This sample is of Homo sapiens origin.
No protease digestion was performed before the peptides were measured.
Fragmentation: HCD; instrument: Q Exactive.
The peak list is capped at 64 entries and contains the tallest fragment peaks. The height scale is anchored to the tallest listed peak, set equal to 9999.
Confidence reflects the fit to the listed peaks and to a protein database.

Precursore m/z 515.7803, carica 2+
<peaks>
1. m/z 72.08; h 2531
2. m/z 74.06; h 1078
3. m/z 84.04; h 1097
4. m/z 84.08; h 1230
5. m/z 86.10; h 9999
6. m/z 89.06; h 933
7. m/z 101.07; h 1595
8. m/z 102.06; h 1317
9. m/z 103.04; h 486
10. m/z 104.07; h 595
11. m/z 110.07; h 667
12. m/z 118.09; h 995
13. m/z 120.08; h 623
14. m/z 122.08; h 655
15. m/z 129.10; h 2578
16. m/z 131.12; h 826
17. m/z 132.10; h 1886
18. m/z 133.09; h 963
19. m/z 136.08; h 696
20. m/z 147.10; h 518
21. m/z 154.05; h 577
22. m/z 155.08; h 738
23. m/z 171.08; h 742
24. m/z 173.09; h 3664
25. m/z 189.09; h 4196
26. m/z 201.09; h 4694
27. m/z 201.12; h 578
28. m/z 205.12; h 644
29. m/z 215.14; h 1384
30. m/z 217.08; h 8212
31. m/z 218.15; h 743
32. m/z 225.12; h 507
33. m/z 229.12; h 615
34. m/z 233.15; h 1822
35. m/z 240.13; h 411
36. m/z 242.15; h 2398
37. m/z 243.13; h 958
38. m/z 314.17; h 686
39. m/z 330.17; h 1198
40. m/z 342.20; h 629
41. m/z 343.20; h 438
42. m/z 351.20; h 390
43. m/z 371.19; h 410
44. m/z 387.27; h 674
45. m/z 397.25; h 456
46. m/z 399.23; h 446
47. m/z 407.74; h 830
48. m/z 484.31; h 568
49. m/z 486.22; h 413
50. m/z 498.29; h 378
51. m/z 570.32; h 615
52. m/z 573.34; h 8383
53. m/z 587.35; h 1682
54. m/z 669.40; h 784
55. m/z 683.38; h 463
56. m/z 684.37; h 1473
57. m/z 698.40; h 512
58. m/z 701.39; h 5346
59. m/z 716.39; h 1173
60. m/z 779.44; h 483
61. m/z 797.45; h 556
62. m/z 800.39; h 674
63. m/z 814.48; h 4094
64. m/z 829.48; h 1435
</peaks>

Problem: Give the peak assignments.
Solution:
mz,ion
118.09,y1
387.27,y3
573.34,y5
701.39,y6
351.20,y6 2+
814.48,y7
407.74,y7 2+
217.08,b2
330.17,b3
800.39,b7
683.38,y6-H2O
684.37,y6-NH3
342.20,y6-H2O 2+
797.45,y7-NH3
399.23,y7-NH3 2+
189.09,a2
215.14,int. EL-CO
225.12,int. EL-H2O
242.15,int. LQ
243.13,int. EL
371.19,int. ELQ
72.08,imm(V)
84.04,imm(E-H2O)
86.10,imm(L/I)
101.07,imm(Q)
102.06,imm(E)

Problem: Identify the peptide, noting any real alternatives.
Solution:
* SELQGERIV [high, 99%]

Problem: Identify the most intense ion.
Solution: Ion imm(L/I) is the peak at m/z 86.10: the immonium ion of leucine or isoleucine.